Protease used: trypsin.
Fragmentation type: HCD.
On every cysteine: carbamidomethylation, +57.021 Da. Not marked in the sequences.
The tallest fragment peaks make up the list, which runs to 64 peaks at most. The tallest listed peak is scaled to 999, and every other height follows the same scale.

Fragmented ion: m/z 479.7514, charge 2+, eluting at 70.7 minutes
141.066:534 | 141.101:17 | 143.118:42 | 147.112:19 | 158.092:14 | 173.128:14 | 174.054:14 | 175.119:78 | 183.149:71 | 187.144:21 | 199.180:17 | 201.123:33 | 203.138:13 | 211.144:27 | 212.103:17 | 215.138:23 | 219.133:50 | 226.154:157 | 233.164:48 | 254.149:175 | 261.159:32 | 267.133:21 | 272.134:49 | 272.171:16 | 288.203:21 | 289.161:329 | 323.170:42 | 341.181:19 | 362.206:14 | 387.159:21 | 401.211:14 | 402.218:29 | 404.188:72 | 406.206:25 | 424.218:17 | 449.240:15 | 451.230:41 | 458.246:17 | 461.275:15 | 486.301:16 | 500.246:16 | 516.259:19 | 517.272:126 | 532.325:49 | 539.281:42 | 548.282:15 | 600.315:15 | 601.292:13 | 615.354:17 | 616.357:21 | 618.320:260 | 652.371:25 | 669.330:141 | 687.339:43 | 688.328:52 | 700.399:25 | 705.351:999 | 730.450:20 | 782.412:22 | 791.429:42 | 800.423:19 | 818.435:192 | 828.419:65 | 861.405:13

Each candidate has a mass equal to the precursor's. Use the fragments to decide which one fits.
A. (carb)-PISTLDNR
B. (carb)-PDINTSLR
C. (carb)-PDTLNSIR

Answer: A

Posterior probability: 0.99
Fragment annotation:
141.066  b1
158.092  y1-NH3
173.128  int(IS-CO)
175.119  y1
187.144  int(TL-CO)
201.123  int(IS)
215.138  int(TL)
226.154  a2
254.149  b2
272.134  y2-NH3
289.161  y2
323.170  b3-H2O
341.181  b3
387.159  y3-NH3
401.211  y7-NH3 2+
404.188  y3
424.218  b4-H2O
500.246  y4-NH3
517.272  y4
601.292  y5-NH3
618.320  y5
687.339  y6-H2O
688.328  y6-NH3
705.351  y6
800.423  y7-H2O
818.435  y7